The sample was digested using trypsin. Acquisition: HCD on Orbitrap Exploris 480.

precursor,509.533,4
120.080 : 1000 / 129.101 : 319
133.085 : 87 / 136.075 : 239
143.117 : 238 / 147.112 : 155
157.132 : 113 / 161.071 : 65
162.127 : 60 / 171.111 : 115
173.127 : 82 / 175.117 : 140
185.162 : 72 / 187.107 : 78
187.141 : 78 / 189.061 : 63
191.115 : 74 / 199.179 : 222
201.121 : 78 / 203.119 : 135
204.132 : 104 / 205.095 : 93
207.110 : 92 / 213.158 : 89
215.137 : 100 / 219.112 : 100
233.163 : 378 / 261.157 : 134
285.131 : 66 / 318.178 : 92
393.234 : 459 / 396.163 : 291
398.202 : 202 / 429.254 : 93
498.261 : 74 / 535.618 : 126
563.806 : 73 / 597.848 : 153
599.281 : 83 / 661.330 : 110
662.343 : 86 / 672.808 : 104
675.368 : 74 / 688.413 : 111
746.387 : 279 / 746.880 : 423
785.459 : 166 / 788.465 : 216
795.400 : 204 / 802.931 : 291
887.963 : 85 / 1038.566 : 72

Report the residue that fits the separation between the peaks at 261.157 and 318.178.
The gap equals 57.021 and corresponds to glycine (G), which has a residue mass of 57.021.

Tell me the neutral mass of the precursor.
2034.103 Da, found by subtracting 1.00728 from the m/z and multiplying the difference by 4.

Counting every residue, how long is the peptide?
Its length is 19 residues.

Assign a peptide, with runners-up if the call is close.
LFGLIGIHFGGKPVEHEGK
Estimated confidence: confident, 99%
Other candidates: none found

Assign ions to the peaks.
{"immonium F": 120.08, "y1-18": 129.10, "y1": 147.11, "y2-17": 187.11, "y2": 204.13, "a2": 233.16, "b2": 261.16, "b3": 318.18, "y7^2": 398.20, "y15^3": 535.62, "y5": 599.28, "y12^2": 661.33, "y14^2": 746.39, "y7": 795.40, "y15^2": 802.93}

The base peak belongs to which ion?
The peak at m/z 120.080 comes from immonium F, that is, the immonium ion of phenylalanine.